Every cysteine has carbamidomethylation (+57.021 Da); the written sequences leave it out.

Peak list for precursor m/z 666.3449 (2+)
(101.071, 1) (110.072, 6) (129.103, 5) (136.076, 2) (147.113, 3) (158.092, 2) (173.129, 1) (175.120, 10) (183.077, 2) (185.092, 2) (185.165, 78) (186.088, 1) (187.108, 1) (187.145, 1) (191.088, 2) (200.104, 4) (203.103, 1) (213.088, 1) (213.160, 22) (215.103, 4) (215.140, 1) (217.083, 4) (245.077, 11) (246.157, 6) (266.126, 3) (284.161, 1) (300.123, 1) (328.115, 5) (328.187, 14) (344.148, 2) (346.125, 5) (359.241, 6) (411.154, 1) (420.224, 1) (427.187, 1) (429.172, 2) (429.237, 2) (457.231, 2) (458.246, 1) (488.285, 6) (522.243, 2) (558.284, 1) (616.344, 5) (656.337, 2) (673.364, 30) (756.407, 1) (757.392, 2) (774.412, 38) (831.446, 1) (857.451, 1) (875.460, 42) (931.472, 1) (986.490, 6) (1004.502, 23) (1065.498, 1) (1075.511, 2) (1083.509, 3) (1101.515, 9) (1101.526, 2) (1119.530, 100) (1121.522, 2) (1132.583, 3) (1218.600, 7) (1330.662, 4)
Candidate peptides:
* LVDETTGQELAR | 99%
Modified residues: none
Formula: C55H94N16O22
Calculated monoisotopic mass: 1330.6729 Da
Explained intensity: 88%
Bonds covered: 11 of 11
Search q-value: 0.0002
From protein: Stress response protein SCP2 (yceC2, A0ABY3Z8M4)
Residues: 132-143
Measured neutral mass: 1330.675 Da
Order not fixed by the main ion series: none
Fragment matches:
(101.071, 1) [imm Q] (110.072, 6) [unassigned] (129.103, 5) [unassigned] (136.076, 2) [unassigned] (147.113, 3) [unassigned] (158.092, 2) [y(1)-NH3] (173.129, 1) [unassigned] (175.120, 10) [y(1)] (183.077, 2) [unassigned] (185.092, 2) [internal-TT-H2O] (185.165, 78) [a(2)] (186.088, 1) [internal-GQ] (187.108, 1) [internal-VD-CO] (187.145, 1) [unassigned] (191.088, 2) [unassigned] (200.104, 4) [unassigned] (203.103, 1) [internal-TT] (213.088, 1) [unassigned] (213.160, 22) [b(2)] (215.103, 4) [internal-VD] (215.140, 1) [unassigned] (217.083, 4) [internal-DE-CO] (245.077, 11) [internal-DE] (246.157, 6) [y(2)] (266.126, 3) [unassigned] (284.161, 1) [unassigned] (300.123, 1) [unassigned] (328.115, 5) [internal-DET-H2O] (328.187, 14) [b(3)] (344.148, 2) [internal-VDE] (346.125, 5) [internal-DET] (359.241, 6) [y(3)] (411.154, 1) [unassigned] (420.224, 1) [unassigned] (427.187, 1) [unassigned] (429.172, 2) [unassigned] (429.237, 2) [a(4)] (457.231, 2) [b(4)] (458.246, 1) [unassigned] (488.285, 6) [y(4)] (522.243, 2) [unassigned] (558.284, 1) [unassigned] (616.344, 5) [y(5)] (656.337, 2) [y(6)-NH3] (673.364, 30) [y(6)] (756.407, 1) [y(7)-H2O] (757.392, 2) [y(7)-NH3] (774.412, 38) [y(7)] (831.446, 1) [unassigned] (857.451, 1) [y(8)-H2O] (875.460, 42) [y(8)] (931.472, 1) [unassigned] (986.490, 6) [y(9)-H2O] (1004.502, 23) [y(9)] (1065.498, 1) [unassigned] (1075.511, 2) [unassigned] (1083.509, 3) [unassigned] (1101.515, 9) [y(10)-H2O] (1101.526, 2) [unassigned] (1119.530, 100) [y(10)] (1121.522, 2) [unassigned] (1132.583, 3) [unassigned] (1218.600, 7) [y(11)] (1330.662, 4) [unassigned]

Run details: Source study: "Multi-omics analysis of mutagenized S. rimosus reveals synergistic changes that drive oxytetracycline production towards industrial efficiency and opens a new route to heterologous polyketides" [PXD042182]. The sample was sourced from Streptomyces rimosus subsp. rimosus. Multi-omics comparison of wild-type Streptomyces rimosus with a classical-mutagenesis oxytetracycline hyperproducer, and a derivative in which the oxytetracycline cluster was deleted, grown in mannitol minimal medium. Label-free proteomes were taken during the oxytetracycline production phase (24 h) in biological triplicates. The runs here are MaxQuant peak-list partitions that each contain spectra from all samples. The sample: material: cells. The sample was digested using trypsin. Source instrument: Q Exactive HF. Charge deconvolution was applied to those fragments whose charge was readable.